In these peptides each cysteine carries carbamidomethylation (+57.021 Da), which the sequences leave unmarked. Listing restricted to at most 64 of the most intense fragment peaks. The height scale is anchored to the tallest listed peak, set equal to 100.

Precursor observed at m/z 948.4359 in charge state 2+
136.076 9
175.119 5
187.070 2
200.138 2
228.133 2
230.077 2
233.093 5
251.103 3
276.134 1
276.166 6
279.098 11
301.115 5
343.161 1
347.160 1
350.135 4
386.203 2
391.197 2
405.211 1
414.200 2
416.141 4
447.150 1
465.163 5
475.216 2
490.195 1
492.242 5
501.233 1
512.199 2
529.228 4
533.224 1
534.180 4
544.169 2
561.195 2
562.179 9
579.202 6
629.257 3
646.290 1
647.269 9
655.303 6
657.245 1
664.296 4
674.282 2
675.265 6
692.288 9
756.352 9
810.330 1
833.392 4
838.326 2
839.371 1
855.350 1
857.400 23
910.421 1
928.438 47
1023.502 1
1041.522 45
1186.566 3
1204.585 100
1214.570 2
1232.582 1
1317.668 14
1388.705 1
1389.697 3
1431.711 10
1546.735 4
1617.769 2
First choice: YDAN[Deamidated]NIYLATTYSETR (prob. 99%)
Modifications: deamidation on N4
Chemical formula: C83H122N20O31
Theoretical neutral mass: 1894.8585 Da
Bonds covered: 14 of 15
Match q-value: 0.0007
Precursor neutral mass: 1894.857 Da
Stretches of unproven order: Y1-D2
Identified fragments: 175.119 [y1+ +R], 276.166 [y2+ +T], 405.211 [y3+ +E], 492.242 [y4+ +S], 655.303 [y5+ +Y], 756.352 [y6+ +T], 857.400 [y7+ +T], 928.438 [y8+ +A], 1041.522 [y9+ +L], 1204.585 [y10+ +Y], 1317.668 [y11+ +I], 1431.711 [y12+ +N], 1546.735 [y13+ +N[Deamidated]], 1617.769 [y14+ +A], 279.098 [b2+ +YD], 350.135 [b3+ +A], 465.163 [b4+ +N[Deamidated]], 579.202 [b5+ +N], 692.288 [b6+ +I], 855.350 [b7+ +Y], 475.216 [y4-NH3+], 910.421 [y8-H2O+], 1023.502 [y9-H2O+], 1186.566 [y10-H2O+], 447.150 [b4-H2O+], 561.195 [b5-H2O+], 562.179 [b5-NH3+], 674.282 [b6-H2O+], 675.265 [b6-NH3+], 838.326 [b7-NH3+], 251.103 [a2+], 664.296 [a6+], 187.070 [internal DA], 200.138 [internal NI-CO], 228.133 [internal NI], 230.077 [internal N[Deamidated]N], 301.115 [internal AN[Deamidated]N], 343.161 [internal N[Deamidated]NI], 391.197 [internal NIY], 414.200 [internal AN[Deamidated]NI], 416.141 [internal DAN[Deamidated]N], 136.076 [immonium Y]

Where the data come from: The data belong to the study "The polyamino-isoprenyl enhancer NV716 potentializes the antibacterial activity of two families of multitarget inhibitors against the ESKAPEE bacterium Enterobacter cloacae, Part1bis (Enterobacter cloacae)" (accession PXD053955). The sample derives from Enterobacter cloacae. The sample: strain: ATCC 23355; material: cell lysate; extract: streptavidin enrichment of click-labelled proteins. Digestion: trypsin. MS used: Q Exactive Plus. Fragments with a clear isotope pattern were recalculated as singly charged ions.